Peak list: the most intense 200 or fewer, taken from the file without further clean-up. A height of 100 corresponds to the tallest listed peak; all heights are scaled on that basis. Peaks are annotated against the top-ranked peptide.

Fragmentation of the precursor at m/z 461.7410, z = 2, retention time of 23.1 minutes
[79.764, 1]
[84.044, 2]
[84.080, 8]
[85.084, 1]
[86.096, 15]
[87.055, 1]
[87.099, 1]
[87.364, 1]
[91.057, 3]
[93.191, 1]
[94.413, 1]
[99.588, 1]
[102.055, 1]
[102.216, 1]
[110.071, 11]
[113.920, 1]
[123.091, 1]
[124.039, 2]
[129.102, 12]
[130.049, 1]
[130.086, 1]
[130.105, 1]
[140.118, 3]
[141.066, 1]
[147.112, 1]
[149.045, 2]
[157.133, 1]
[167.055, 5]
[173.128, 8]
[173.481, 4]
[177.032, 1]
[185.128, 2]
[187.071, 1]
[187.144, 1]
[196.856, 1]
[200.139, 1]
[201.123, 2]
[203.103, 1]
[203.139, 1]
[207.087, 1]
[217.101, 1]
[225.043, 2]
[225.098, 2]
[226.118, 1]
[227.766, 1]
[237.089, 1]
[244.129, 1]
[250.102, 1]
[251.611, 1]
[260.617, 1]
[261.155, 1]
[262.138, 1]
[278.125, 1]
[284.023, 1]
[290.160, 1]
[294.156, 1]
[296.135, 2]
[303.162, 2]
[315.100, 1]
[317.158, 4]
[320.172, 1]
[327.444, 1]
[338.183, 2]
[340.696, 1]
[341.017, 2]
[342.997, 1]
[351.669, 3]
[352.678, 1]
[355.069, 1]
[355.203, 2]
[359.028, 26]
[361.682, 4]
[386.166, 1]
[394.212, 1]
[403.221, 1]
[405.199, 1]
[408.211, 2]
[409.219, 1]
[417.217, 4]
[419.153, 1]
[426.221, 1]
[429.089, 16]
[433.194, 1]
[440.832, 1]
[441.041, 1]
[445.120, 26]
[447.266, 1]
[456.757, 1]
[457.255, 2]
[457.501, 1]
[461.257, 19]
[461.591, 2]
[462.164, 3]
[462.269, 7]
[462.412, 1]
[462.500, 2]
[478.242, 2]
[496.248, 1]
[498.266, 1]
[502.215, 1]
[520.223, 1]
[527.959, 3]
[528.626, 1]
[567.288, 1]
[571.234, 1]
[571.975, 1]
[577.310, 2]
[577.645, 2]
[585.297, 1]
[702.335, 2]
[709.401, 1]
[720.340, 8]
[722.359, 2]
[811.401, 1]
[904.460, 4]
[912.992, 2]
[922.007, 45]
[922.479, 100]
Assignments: y2 +LA = 203.139, y5 +AHS = 498.266, y6 +S = 585.297, y7 +H = 722.359, y7++ = 361.682, b2 +SL = 201.123, b3 +H = 338.183, b5 +SA = 496.248, b6++ +H = 317.158, b7 +S = 720.340, b8++ +L = 417.217, y2-H2O = 185.128, y4-H2O = 409.219, y6-H2O = 567.288, y7-H2O++ = 352.678, b3-H2O = 320.172, b5-H2O = 478.242, b7-H2O = 702.335, b7-H2O++ = 351.669, b8-H2O++ = 408.211, a2 = 173.128, precursor = 922.479, immonium L/I = 86.096, immonium H = 110.071, immonium L/I isotope = 87.099
Leading candidate: SLHSAHSLA
Match probability: 0.99
Modified residues: none
Calculated mass: 921.4668 Da
Matched intensity: 40%
Bond coverage: 7 of 8
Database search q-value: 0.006

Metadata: Derived from Homo sapiens. Recorded for this sample: run type: fraction series; strain: SK-N-MC expressing HLA-A*02:01; material: cells; health: Ewing sarcoma; treatment: untreated; extract: HLA class I peptides (bb7.2 immunoprecipitation); fraction: 10. The peptides were analyzed without enzymatic digestion. The instrument in this experiment was Orbitrap Fusion.